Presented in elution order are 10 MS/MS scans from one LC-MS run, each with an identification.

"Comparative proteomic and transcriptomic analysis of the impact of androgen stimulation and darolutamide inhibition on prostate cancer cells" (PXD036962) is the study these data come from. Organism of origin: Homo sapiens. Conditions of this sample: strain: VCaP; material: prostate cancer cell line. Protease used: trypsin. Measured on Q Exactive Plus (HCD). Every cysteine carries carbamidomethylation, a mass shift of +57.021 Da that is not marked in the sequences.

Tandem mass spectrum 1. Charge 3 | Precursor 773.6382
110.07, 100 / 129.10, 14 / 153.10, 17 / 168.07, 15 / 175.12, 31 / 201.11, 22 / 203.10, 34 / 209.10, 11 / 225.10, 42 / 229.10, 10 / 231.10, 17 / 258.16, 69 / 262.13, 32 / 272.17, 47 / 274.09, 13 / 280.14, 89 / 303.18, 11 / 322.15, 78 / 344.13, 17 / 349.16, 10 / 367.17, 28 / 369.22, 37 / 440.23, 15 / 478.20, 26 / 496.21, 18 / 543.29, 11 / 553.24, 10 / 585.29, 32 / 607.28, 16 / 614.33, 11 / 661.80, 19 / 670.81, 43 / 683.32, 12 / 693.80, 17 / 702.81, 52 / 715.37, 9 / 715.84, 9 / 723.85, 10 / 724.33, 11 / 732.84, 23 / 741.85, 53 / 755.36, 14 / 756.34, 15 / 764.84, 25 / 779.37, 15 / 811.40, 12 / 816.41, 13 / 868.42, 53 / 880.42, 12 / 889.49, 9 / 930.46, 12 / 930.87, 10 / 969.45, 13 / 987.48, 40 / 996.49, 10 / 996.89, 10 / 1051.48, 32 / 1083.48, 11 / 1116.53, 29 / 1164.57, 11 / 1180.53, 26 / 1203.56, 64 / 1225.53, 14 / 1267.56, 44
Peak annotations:
mz,ion
110.07,immonium H
175.12,y1
203.10,a2
231.10,b2
303.18,y2
440.23,y3
683.32,y5
868.42,y7
930.87,y16++
969.45,y8
1225.53,y10-H2O
Peptide: TEPMDADDSNNCTGQNEHQR
Est. probability: 90%
Modified residues: only the fixed ones; Mass error: +0.2 ppm; Matched intensity: 19%; Bonds covered: 8 of 19
Further peaks fit a co-eluting peptide: AAHSEGNTTAGLDM(+15.99)R [z=2] - b3 280.14, y2 322.15, b4 367.17, b5 496.21, b6 553.24, y5 607.28, y7 779.37, y8 880.42, y10 1051.48, y11 1180.53, y12 1267.56

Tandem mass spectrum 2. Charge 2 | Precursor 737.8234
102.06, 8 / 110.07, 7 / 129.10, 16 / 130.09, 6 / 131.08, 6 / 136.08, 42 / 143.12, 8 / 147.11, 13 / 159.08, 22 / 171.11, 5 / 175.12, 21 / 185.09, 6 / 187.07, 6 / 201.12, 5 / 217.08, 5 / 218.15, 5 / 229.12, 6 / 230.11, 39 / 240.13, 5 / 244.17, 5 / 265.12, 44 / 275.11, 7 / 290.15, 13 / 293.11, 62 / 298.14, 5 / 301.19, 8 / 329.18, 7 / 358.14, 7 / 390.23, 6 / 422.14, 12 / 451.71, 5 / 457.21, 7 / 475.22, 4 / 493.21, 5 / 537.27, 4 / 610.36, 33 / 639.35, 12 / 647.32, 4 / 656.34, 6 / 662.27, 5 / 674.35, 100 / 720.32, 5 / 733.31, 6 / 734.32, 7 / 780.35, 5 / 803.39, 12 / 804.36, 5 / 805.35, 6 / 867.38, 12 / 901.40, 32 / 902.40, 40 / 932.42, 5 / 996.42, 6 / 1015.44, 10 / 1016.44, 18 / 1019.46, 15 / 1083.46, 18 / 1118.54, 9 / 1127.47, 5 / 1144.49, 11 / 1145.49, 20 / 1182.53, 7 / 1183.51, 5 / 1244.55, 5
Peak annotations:
mz,ion
102.06,immonium E
129.10,y1-H2O
130.09,y1-NH3
136.08,immonium Y
147.11,y1
265.12,a2
275.11,b2-H2O
293.11,b2
390.23,y4
537.27,y5
647.32,y6-H2O
780.35,y7
803.39,y8-CH4SO
867.38,y8
932.42,y9-CH4SO
996.42,y9
1019.46,y10-CH4SO
1083.46,y10
1118.54,y11-CH4SO
1182.53,y11
Peptide: YEVSESDQM(+15.99)SGVK
Est. probability: 99%
Modified residues: oxidation on M9; Mass error: +2.0 ppm; Matched intensity: 35%; Bonds covered: 8 of 12
Further peaks fit a co-eluting peptide: SAAVENPAAQEDDR [z=2] - b2 159.08, y1 175.12, b3 230.11, y2 290.15, b4 329.18, y5 662.27, y6 733.31, y8 901.40, y9 1015.44, y10 1144.49

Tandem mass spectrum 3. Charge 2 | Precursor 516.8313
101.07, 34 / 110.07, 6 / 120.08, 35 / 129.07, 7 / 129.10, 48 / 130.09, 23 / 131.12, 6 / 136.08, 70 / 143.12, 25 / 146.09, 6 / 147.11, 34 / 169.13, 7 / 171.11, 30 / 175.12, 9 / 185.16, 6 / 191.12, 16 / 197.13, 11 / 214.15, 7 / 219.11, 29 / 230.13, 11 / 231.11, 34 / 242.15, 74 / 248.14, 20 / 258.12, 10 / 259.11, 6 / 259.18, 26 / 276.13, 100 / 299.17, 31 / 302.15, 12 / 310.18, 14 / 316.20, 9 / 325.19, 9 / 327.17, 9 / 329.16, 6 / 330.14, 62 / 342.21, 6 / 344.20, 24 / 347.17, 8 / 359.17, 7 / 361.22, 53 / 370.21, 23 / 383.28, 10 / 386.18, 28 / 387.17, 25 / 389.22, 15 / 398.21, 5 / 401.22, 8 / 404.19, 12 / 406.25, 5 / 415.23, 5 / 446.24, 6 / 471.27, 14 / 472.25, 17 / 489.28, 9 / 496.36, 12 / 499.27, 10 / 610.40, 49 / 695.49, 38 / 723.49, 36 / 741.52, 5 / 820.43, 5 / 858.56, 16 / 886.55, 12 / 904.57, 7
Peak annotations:
mz,ion
129.10,y1-H2O
130.09,y1-NH3
136.08,immonium Y
147.11,y1
310.18,y2
383.28,b3
496.36,b4
610.40,b5
695.49,a6
723.49,b6
858.56,a7
886.55,b7
Peptide: RLLINLYK
Est. probability: 98%
Modified residues: none; Mass error: -1.1 ppm; Matched intensity: 27%; Bonds covered: 5 of 7

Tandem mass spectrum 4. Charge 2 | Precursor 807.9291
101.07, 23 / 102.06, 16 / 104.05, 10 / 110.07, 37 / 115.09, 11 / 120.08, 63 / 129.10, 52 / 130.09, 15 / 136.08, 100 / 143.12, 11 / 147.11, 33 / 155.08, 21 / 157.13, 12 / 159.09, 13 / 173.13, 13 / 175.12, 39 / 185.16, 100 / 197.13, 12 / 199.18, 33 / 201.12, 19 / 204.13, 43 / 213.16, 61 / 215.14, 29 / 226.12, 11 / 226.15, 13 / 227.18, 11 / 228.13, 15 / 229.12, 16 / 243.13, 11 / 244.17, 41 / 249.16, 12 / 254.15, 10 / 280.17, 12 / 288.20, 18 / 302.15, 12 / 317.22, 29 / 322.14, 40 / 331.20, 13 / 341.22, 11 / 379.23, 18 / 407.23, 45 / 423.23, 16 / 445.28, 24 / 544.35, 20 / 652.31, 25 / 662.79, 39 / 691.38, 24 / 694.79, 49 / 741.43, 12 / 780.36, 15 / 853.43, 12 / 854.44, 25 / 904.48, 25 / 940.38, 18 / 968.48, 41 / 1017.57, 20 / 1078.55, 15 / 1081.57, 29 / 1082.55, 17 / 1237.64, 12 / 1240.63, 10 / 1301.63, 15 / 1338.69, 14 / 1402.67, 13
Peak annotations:
mz,ion
101.07,immonium Q
104.05,immonium M
129.10,y1-H2O
130.09,y1-NH3
136.08,immonium Y
147.11,y1
185.16,a2
204.13,y2
213.16,b2
317.22,y3
322.14,internal TGY
341.22,internal VQL
445.28,y4
544.35,y5
691.38,y6
854.44,y7
904.48,y8-CH4SO
968.48,y8
1017.57,y9-CH4SO
1081.57,y9
Peptide: VLTGYLNYM(+15.99)VQLGK
Est. probability: 99%
Modified residues: oxidation on M9; Mass error: -3.1 ppm; Matched intensity: 45%; Bonds covered: 10 of 13

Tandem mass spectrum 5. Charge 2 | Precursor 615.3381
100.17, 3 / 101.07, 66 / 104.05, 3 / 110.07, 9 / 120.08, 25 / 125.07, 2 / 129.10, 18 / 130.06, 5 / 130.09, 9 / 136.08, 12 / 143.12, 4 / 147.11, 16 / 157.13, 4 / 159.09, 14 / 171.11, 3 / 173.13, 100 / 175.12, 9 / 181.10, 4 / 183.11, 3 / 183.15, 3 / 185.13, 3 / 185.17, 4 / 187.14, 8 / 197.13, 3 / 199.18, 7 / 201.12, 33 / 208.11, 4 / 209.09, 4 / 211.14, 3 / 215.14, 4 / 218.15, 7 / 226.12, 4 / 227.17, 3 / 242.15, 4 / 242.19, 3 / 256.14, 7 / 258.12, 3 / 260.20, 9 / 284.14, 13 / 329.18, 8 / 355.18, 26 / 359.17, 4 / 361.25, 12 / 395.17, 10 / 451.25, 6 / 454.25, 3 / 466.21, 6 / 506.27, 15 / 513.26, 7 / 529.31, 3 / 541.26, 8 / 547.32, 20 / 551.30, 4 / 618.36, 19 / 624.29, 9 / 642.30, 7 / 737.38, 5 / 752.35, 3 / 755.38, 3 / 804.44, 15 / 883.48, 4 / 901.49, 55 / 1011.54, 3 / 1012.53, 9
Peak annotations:
mz,ion
101.07,immonium Q
129.10,y1-H2O
130.09,y1-NH3
147.11,y1
159.09,immonium W
173.13,a2
183.11,b2-H2O
187.14,internal TL-CO
197.13,internal TL-H2O
201.12,b2
215.14,internal TL
226.12,internal QP
242.15,internal LQ
242.19,y2-H2O
256.14,internal PW-CO
258.12,internal WA
260.20,y2
284.14,internal PW
329.18,b3
355.18,internal PWA
359.17,internal AWT
361.25,y3
451.25,y7++
506.27,y8-H2O++
529.31,y4-H2O
541.26,internal PWAW
547.32,y4
618.36,y5
642.30,internal PWAWT
755.38,internal PWAWTL
804.44,y6
883.48,y7-H2O
901.49,y7
1011.54,y8-H2O
1012.53,y8-NH3
Peptide: SLQPWAWTLK
Est. probability: 99%
Modified residues: none; Mass error: +1.0 ppm; Matched intensity: 76%; Bonds covered: 8 of 9

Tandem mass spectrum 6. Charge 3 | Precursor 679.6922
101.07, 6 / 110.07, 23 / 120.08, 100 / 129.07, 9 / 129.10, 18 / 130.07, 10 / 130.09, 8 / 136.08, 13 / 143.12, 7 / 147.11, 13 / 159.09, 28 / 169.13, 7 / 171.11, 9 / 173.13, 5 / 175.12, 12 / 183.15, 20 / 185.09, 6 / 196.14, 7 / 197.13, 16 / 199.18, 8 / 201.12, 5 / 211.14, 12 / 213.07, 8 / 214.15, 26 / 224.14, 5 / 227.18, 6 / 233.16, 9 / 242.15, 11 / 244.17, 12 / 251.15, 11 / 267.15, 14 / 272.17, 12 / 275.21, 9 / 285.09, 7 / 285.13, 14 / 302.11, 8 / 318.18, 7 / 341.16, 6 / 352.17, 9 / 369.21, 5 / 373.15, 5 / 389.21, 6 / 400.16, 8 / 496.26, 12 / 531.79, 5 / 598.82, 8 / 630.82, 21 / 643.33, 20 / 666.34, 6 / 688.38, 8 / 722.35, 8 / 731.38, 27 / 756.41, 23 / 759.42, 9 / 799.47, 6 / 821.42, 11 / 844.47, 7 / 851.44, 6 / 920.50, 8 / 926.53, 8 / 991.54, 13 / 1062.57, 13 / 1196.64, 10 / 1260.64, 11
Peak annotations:
mz,ion
101.07,a1
120.08,immonium F
129.10,y1-H2O
130.09,y1-NH3
147.11,y1
159.09,immonium W
214.15,a2
224.14,b2-H2O
242.15,b2
275.21,y2
318.18,internal FGL
352.17,internal FFG
389.21,b3
598.82,y11-CH4SO++
630.82,y11++
666.34,y12++
688.38,b6-H2O
722.35,y6
759.42,b7-H2O
821.42,y7
920.50,y8
1196.64,y11-CH4SO
1260.64,y11
Peptide: QIFFGLAPGWVVNM(+15.99)ADKK
Est. probability: 99%
Modified residues: oxidation on M14; Mass error: -0.3 ppm; Matched intensity: 44%; Bonds covered: 9 of 17

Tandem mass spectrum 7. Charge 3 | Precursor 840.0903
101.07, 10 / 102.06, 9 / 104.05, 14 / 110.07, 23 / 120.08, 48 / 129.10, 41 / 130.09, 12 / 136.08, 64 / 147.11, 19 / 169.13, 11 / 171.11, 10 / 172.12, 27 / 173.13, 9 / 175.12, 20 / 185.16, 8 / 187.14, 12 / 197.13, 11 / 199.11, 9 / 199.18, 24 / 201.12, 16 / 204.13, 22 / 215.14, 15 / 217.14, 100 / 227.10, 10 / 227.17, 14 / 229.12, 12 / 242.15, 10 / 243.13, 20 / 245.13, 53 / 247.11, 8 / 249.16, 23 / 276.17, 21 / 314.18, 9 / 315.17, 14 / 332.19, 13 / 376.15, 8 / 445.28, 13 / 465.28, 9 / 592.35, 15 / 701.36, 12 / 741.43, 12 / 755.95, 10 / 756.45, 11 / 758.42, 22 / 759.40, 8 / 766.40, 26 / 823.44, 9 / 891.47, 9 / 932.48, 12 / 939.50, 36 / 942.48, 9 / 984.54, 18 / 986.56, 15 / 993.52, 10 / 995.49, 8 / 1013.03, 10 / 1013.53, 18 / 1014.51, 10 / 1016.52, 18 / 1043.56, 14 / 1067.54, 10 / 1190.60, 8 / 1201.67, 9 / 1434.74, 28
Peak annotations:
mz,ion
101.07,immonium Q
102.06,immonium E
104.05,immonium M
120.08,immonium F
129.10,y1-H2O
130.09,y1-NH3
136.08,immonium Y
147.11,y1
204.13,y2
217.14,a2
245.13,b2
314.18,y3-H2O
315.17,y3-NH3
332.19,y3
445.28,y4
592.35,y5
993.52,y9
1016.52,y18++
Peptide: MILELGEDGFKEYTSNVFLQGK
Est. probability: 90%
Modified residues: none; Mass error: +1.2 ppm; Matched intensity: 43%; Bonds covered: 8 of 21

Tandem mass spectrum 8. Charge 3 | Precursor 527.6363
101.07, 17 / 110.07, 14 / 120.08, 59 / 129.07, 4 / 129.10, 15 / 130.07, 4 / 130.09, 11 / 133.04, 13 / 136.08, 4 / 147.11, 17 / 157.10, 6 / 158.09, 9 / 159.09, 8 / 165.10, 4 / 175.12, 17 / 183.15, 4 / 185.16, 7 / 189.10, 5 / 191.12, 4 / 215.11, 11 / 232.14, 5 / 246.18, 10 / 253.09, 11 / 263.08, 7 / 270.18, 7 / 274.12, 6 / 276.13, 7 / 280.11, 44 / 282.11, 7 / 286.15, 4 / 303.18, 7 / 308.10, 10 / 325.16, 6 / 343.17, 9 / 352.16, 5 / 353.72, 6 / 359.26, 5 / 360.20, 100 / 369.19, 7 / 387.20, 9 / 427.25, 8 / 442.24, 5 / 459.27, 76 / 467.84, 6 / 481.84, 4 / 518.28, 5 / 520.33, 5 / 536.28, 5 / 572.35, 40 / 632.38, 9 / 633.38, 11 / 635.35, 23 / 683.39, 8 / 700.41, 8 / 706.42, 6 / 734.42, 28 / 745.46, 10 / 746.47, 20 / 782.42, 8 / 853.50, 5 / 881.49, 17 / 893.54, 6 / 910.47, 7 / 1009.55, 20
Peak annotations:
mz,ion
101.07,immonium Q
110.07,immonium H
120.08,immonium F
129.07,internal GA
129.10,a2
157.10,b2
158.09,y1-NH3
175.12,y1
215.11,y2-NH3
232.14,y2
253.09,internal HD
270.18,b3
276.13,internal FQ
286.15,y3-NH3
303.18,y3
343.17,y4-NH3
352.16,internal HDV
360.20,y4
442.24,y5-NH3
459.27,y5
520.33,b5
572.35,y6
635.35,b6
683.39,y7-NH3
700.41,y7
706.42,a7
734.42,b7
853.50,a8
881.49,b8
1009.55,b9
Peptide: VGLIHDVFQLVGAGR
Est. probability: 99%
Modified residues: none; Mass error: +2.3 ppm; Matched intensity: 65%; Bonds covered: 12 of 14

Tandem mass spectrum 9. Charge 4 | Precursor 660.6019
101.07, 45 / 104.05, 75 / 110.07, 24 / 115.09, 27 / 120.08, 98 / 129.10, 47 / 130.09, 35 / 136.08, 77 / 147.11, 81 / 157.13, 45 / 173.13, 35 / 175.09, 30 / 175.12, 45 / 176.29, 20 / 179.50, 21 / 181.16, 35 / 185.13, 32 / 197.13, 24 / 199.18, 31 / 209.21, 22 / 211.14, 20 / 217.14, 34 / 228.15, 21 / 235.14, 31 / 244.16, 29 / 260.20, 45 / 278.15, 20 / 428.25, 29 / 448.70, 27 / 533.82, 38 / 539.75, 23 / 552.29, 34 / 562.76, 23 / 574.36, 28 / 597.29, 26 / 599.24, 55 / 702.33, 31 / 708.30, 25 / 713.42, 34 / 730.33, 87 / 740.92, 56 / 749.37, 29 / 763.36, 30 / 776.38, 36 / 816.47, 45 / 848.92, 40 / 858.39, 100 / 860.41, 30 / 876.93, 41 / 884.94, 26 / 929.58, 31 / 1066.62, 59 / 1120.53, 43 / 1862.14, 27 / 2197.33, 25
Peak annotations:
mz,ion
101.07,immonium Q
104.05,immonium M
110.07,immonium H
120.08,immonium F
129.10,y1-H2O
130.09,y1-NH3
147.11,y1
244.16,y4++
260.20,y2
428.25,internal SNLL
533.82,y9++
574.36,y5
599.24,b5-H2O
702.33,a6
730.33,b6
740.92,y13++
816.47,y7
858.39,b7
929.58,y8
1066.62,y9
Peptide: EDRESLQMAVGPFLHILESNLLK
Est. probability: 90%
Modified residues: none; Mass error: -0.1 ppm; Matched intensity: 49%; Bonds covered: 10 of 22

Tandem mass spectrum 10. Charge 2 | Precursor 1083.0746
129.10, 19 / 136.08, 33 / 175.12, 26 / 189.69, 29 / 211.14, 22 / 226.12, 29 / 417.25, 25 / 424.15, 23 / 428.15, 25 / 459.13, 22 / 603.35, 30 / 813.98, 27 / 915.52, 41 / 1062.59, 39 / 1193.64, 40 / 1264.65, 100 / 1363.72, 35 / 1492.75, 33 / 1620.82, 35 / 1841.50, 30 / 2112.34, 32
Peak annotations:
mz,ion
175.12,y1
417.25,y3
603.35,y5
915.52,y8
1062.59,y9
1193.64,y10
1264.65,y11
1363.72,b13
1620.82,y14
Peptide: ASVSSLQEVAMFLQASVLER
Est. probability: 90%
Modified residues: none; Mass error: +6.9 ppm; Matched intensity: 53%; Bonds covered: 9 of 19